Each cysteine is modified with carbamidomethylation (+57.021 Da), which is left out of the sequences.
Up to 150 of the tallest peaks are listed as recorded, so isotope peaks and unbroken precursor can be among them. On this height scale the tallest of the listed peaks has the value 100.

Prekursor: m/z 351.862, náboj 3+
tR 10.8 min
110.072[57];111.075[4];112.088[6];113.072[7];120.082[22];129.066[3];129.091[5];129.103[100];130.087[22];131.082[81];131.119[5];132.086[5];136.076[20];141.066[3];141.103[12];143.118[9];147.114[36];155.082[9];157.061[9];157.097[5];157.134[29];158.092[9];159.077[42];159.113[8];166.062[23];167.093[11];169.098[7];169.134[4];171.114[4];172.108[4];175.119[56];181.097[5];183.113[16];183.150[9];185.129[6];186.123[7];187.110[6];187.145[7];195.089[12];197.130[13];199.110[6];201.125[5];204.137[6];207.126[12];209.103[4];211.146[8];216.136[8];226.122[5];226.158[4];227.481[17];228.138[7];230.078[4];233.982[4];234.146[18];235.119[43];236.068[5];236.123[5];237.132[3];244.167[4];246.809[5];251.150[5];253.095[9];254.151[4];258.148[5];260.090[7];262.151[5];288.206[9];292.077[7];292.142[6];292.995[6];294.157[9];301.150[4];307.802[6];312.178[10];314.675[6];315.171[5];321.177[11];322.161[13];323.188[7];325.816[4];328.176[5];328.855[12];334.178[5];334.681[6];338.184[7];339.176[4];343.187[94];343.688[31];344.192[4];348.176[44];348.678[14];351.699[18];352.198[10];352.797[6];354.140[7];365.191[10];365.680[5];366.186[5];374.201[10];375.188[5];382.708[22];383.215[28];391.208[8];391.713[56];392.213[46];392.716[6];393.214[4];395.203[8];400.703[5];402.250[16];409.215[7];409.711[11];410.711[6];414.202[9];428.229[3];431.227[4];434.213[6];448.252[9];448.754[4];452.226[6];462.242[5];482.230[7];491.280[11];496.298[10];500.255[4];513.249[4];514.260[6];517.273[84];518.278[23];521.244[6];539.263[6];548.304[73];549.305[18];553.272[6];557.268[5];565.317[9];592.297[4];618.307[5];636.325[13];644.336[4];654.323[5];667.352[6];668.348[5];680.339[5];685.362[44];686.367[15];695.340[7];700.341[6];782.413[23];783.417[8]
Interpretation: SALPHGVASSK
Confidence: 99%
Calculated monoisotopic mass: 1052.5615 Da
Intensity explained: 46%
Bonds covered: 8 of 10
Observed mass: 1052.564 Da
Fragment matches:
- y1, 147.114
- y2, 234.146
- y3, 321.177
- y5, 491.280
- y6, 548.304
- y7, 685.362
- y7^2, 343.187
- y8, 782.413
- y8^2, 391.713
- y9^2, 448.252
- b2, 159.077
- y1-18, 129.103
- y1-17, 130.087
- y2-18, 216.136
- y4-18, 374.201
- y4-17, 375.188
- y7-18, 667.352
- y7-18^2, 334.178
- y8-18^2, 382.708
- b2-18, 141.066
- b3-18, 254.151
- a2, 131.082
- a3, 244.167
- internal-PHG, 292.142
- internal-HGV, 294.157
- internal-HGVA, 365.191
- internal-PHGV, 391.208
- immonium H, 110.072
- immonium H M+1, 111.075
- a2 M+1, 132.086
- y7^2 M+1, 343.688
- y7^2 M+2, 344.192
- y8^2 M+1, 392.213
- y8^2 M+2, 392.716
- y8^2 M+3, 393.214
- y9^2 M+1, 448.754
- y6 M+1, 549.305
- y7 M+1, 686.367
- y8 M+1, 783.417

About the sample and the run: Enzyme used for proteolysis: trypsin. The measurements used Q Exactive HF as the mass spectrometer and HCD for fragmentation.